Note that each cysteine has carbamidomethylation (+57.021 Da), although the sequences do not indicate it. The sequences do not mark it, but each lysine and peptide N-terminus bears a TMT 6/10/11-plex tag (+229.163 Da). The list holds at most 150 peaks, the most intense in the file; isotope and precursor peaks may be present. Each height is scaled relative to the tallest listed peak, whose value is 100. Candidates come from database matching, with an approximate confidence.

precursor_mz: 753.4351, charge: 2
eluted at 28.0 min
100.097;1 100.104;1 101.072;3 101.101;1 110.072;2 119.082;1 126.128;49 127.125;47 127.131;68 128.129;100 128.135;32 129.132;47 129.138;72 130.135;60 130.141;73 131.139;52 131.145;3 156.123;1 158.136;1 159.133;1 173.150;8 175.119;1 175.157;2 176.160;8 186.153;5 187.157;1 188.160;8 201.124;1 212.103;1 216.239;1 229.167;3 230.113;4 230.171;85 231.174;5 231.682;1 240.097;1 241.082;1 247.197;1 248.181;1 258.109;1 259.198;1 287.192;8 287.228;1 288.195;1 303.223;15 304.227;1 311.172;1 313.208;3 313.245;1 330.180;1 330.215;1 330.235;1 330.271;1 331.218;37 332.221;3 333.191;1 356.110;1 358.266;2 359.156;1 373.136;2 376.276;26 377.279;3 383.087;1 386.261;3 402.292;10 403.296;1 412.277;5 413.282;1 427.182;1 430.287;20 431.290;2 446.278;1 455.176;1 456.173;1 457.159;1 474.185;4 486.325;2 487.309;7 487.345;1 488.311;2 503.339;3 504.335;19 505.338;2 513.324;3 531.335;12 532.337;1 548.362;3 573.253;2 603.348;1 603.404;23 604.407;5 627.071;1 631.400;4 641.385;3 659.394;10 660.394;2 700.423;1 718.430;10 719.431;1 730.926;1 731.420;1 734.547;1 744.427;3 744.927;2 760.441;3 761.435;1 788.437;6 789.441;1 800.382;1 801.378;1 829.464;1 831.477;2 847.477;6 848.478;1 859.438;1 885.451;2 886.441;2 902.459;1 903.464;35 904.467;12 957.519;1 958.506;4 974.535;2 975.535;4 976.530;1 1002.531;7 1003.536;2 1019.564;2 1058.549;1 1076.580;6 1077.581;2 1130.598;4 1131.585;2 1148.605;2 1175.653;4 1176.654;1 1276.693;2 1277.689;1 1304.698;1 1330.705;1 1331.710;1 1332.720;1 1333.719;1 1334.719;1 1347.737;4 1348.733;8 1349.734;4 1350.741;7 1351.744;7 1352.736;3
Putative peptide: TVTQEDVQK
Est. probability: 0.99
Also possible: none
Mods: only the fixed ones
Chemical formula: C59[13C]8H114N14[15N]2O22
Protein: Xin actin-binding repeat-containing protein 2 (Xirp2, Q4U4S6)
Protein positions: 1247-1255
Observed mass: 1504.856 Da
Order not shown by the fragments: none
Peak annotations:
101.072 imm Q
126.128 reporter ion
127.125 reporter ion
127.131 reporter ion
128.129 reporter ion
128.135 reporter ion
129.132 reporter ion
129.138 reporter ion
130.135 reporter ion
130.141 reporter ion
131.139 reporter ion
131.145 reporter ion
201.124 internal-VT
212.103 internal-TQ-H2O
230.113 internal-TQ
230.171 intact tag
231.174 intact tag 13C
240.097 internal-QE-H2O
258.109 internal-QE
303.223 a1
304.227 a1 13C
331.218 b1
332.221 b1 13C
358.266 y1-H2O
359.156 internal-TQE
373.136 internal-QED
376.276 y1
377.279 y1 13C
402.292 a2
403.296 a2 13C
412.277 b2-H2O
413.282 b2-H2O 13C
430.287 b2
431.290 b2 13C
474.185 internal-TQED
486.325 y2-H2O
487.309 y2-NH3
488.311 y2-NH3 13C
503.339 a3
504.335 y2
505.338 y2 13C
513.324 b3-H2O
531.335 b3
532.337 b3 13C
603.404 y3
604.407 y3 13C
631.400 a4
641.385 b4-H2O
659.394 b4
660.394 b4 13C
700.423 y4-H2O
718.430 y4
719.431 y4 13C
744.427 precursor-H2O++
744.927 precursor-H2O++ 13C
760.441 a5
788.437 b5
789.441 b5 13C
829.464 y5-H2O
847.477 y5
848.478 y5 13C
885.451 b6-H2O
886.441 b6-NH3
903.464 b6
904.467 b6 13C
957.519 y6-H2O
958.506 y6-NH3
974.535 a7
975.535 y6
976.530 y6 13C
1002.531 b7
1003.536 b7 13C
1076.580 y7
1077.581 y7 13C
1130.598 b8
1175.653 y8
1176.654 y8 13C

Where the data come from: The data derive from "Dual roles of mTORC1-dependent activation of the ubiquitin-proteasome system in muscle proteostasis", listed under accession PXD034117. Origin (species): Mus musculus. Sample details: material: skeletal muscle. The protein sample was treated with trypsin for digestion. Acquired on Q Exactive HF.